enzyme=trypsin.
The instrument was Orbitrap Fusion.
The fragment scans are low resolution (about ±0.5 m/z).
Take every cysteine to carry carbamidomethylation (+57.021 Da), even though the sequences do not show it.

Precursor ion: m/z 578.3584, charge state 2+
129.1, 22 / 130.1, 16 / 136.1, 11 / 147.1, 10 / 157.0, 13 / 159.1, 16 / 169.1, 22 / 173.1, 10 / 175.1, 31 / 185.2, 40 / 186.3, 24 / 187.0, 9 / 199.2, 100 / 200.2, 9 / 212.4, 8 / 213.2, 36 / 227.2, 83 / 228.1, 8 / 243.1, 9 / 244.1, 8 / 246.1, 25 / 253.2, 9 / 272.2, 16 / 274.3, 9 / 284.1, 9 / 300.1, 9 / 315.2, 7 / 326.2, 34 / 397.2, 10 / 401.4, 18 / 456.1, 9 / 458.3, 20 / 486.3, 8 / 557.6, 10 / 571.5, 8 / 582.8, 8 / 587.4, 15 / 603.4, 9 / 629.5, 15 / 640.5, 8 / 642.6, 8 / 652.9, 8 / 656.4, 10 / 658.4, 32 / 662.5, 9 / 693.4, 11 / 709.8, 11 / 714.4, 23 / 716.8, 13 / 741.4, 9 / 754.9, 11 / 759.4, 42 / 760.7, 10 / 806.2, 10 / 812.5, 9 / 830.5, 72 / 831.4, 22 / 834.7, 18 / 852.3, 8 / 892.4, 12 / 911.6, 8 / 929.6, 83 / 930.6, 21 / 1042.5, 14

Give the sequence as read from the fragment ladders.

The uncharged mass of the precursor at m/z 578.3584 (2+) is 1154.702 Da.

Stepping through the y ions from the C-terminus, beginning from water plus a proton (19.018):
y1 175.1: +156.1 = R
y2 246.1: +71.0 = A
y4 458.3: +212.2 = a gap (could be D + P, or L/I + V, in either order)
y5 587.4: +129.1 = E
y6 658.4: +71.0 = A
y7 759.4: +101.0 = T
y8 830.5: +71.1 = A
y9 929.6: +99.1 = V
y10 1042.5: +112.9 = L/I
What is left from the last y ion to MH+: 113.2 = L/I

b ladder, starting at 1.007 for a proton, read from the N-terminus:
b2 227.2: +226.2 = a gap (could be E + P, or L/I + L/I, in either order)
b3 326.2: +99.0 = V
b4 397.2: +71.0 = A

Partial sequence: LLVATAE[212.2]AR. Any L could be I.

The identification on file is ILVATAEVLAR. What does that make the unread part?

212.2: VL, 212.152 by calculation
Total: 1154.702 Da calculated, 1154.702 Da from the precursor.

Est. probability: 99%
Annotation: y1-H2O 157.0, y1 175.1, a2 199.2, b2 227.2, y2 246.1, b3 326.2, b4 397.2, y4 458.3, y5 587.4, y6-H2O 640.5, y6 658.4, y7 759.4, y8-H2O 812.5, y8 830.5, y8 M+1 831.4, y9-H2O 911.6, y9 929.6, y9 M+1 930.6, y10 1042.5